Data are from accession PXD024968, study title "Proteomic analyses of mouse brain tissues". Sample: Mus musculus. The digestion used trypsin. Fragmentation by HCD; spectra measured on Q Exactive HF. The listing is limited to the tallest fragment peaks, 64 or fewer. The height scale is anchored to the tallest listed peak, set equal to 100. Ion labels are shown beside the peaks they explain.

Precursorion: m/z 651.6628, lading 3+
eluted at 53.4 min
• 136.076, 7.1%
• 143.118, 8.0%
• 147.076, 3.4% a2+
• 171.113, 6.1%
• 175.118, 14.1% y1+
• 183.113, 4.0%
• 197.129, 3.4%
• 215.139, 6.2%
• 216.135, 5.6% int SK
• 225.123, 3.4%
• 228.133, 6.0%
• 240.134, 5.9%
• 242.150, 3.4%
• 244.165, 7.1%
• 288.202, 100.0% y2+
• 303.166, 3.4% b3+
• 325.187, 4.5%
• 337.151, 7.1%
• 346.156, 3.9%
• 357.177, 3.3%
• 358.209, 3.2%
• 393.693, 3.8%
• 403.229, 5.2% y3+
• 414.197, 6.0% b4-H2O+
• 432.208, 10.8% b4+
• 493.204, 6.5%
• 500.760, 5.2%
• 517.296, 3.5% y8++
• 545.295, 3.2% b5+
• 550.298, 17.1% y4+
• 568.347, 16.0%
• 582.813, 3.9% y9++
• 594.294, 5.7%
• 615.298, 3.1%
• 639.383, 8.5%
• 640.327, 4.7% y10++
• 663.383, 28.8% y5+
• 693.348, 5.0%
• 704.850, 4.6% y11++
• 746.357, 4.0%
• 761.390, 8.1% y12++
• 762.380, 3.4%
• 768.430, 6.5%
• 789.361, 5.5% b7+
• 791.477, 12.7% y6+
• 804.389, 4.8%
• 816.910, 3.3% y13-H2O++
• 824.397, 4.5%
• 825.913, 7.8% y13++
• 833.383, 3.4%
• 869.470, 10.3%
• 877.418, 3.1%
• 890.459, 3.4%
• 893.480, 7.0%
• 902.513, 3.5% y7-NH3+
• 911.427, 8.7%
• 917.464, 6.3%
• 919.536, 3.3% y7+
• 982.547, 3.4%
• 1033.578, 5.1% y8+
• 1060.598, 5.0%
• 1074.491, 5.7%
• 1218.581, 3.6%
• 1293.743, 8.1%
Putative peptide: SSKELEDMNQKLFDLR, 0.99
Modifications: none | Chemical formula: C83H137N23O29S | Explained intensity: 54% | Cleavages seen: 13 of 15 | Source protein: Troponin I, fast skeletal muscle (Tnni2, P13412) | Taxon: Mus musculus | Observed mass: 1951.967 Da | Order not shown by the fragments: S1-K3